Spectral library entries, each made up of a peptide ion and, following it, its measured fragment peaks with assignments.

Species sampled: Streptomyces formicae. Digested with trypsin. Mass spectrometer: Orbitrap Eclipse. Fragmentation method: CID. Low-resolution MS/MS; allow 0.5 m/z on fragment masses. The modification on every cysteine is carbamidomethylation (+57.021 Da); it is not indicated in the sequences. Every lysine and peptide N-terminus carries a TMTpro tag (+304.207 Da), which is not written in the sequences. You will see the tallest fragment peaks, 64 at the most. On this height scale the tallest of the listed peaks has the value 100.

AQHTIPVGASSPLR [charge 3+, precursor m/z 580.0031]
BEGIN PEAKS
(321.18, 5) [b3++]
(321.69, 1)
(348.71, 2)
(349.26, 1)
(349.68, 10)
(350.16, 2)
(357.67, 2)
(362.72, 42)
(363.25, 7)
(371.32, 3)
(371.68, 36) [b4++]
(372.25, 7)
(392.20, 3)
(405.19, 15)
(405.67, 4)
(406.18, 13)
(406.72, 3)
(414.20, 7)
(414.72, 2)
(418.62, 3)
(419.22, 66)
(419.75, 16)
(420.31, 1)
(427.76, 2)
(428.27, 44) [b5++]
(428.81, 9)
(442.26, 32) [y9++]
(442.83, 9)
(451.27, 1)
(454.66, 1)
(476.81, 2) [b6++]
(498.78, 4) [y10++]
(504.34, 4) [b2]
(517.28, 3)
(517.78, 1)
(526.33, 6) [b7++]
(526.79, 2)
(554.80, 3) [b8++]
(559.28, 2) [y5]
(562.33, 10)
(568.58, 1)
(571.01, 3)
(574.07, 18) [parent-H2O+++]
(630.37, 2)
(641.33, 2) [b3]
(687.36, 11) [y7]
(688.37, 2) [y7 13C]
(742.43, 2) [b4]
(786.46, 3) [y8]
(790.88, 1)
(792.07, 2)
(837.56, 2) [b5-H2O]
(855.52, 16) [b5]
(856.49, 4) [b5 13C]
(883.07, 2)
(883.54, 100) [y9]
(884.55, 33) [y9 13C]
(885.70, 1)
(996.60, 4) [y10]
(997.54, 1) [y10 13C]
(1003.50, 1)
(1004.43, 1)
(1097.61, 1)
END PEAKS
Confidence in the match: confident, 99%